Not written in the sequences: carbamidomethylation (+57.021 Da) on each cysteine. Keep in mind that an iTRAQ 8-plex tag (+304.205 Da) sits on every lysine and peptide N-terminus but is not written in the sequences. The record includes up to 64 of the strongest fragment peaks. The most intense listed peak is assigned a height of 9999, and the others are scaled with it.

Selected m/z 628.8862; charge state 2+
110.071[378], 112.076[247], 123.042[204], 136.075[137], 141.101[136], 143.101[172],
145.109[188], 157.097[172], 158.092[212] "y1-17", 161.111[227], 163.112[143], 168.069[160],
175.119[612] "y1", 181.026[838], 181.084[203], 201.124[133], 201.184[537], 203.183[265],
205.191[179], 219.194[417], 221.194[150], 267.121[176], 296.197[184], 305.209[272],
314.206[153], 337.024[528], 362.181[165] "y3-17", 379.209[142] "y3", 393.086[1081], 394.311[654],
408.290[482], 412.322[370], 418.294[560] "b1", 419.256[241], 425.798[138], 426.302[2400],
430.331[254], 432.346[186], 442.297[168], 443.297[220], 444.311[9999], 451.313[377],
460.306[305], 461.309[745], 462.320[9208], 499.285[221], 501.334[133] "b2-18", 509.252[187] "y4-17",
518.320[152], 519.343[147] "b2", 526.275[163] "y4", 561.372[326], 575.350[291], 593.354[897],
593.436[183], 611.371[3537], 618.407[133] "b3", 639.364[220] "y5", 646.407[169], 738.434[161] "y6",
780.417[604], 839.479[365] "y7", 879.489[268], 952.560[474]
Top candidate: LTVLFGFR
Confidence: 90%
Lower-ranked matches: none in contention
Modifications: only the fixed ones
Elemental formula: C54[13C]7H97N14[15N]O13
Calculated mass: 1255.7595 Da
Mass error: -1.4 ppm
Share of listed intensity explained: 7%
Backbone bonds with an ion: 6 of 7
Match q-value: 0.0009
From protein: 40S ribosomal protein S24 (PTTT1_LOCUS25068, A0A8J9X776)
Protein positions: 32-39
Protein's organism: Phaeodactylum tricornutum
Precursor neutral mass: 1255.758 Da
Residues the ladder does not order: G6-F7

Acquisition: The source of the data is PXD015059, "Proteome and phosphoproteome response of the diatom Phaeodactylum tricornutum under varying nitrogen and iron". Sample: Phaeodactylum tricornutum. Experimental condition: material: cells. Peptides were generated by digestion with trypsin. Instrument = LTQ Orbitrap Velos.